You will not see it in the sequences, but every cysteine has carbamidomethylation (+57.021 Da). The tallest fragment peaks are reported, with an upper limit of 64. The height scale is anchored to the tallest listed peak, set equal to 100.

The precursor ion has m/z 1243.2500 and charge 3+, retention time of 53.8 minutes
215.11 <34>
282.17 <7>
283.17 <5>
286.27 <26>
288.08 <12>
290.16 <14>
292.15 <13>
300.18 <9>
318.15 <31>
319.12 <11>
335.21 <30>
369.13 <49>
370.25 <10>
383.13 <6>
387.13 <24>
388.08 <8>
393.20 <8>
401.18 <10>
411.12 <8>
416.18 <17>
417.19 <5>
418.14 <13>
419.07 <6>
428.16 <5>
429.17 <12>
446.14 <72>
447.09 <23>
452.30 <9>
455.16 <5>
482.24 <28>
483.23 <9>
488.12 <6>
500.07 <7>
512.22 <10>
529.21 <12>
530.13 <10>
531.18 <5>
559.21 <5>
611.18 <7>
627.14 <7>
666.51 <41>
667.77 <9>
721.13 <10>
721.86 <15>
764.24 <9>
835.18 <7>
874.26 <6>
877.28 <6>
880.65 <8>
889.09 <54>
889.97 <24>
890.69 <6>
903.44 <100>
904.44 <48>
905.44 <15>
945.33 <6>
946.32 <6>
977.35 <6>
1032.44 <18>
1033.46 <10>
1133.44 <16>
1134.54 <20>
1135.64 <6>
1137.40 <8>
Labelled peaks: [(215.11, "b_2"), (288.08, "y_2"), (369.13, "b_4-H2O"), (370.25, "b_4-H2O M+1"), (387.13, "b_4"), (388.08, "b_4 M+1"), (416.18, "y_3"), (417.19, "y_3 M+1"), (452.30, "y_7²⁺"), (500.07, "b_5"), (512.22, "y_4-NH3"), (529.21, "y_4"), (611.18, "b_6-H2O"), (666.51, "y_11²⁺"), (889.09, "y_15²⁺"), (903.44, "y_7"), (904.44, "y_7 M+1"), (1032.44, "y_8"), (1033.46, "y_8 M+1"), (1133.44, "y_9")]
Peptide call: DVATIEGEFSYDHEMNLPGYQPTTEPNYLQIR
Est. probability: 90%
Close rivals: -
Calculated monoisotopic mass: 3726.7148 Da
Error: +3.6 ppm
Backbone bonds with an ion: 11 of 31
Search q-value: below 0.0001
Protein match: Acetolactate synthase large subunit (ilvB, P37251)
Position in protein: 177-208
Observed mass: 3726.728 Da
Order not shown by the fragments: D1-V2, A3-T4, E6-L17, P18-Q21, P22-T23, P26-Y28, I31-R32

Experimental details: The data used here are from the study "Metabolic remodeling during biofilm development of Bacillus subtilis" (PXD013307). Organism: Bacillus subtilis subsp. subtilis NCIB 3610 = ATCC 6051 = DSM 10. Conditions of this sample: strain: NCIB 3610; material: pellicle biofilm cells; time: 28 h. The protein sample was treated with trypsin for digestion. The fragmentation method was HCD. Expect fragment mass errors of up to 0.5 m/z.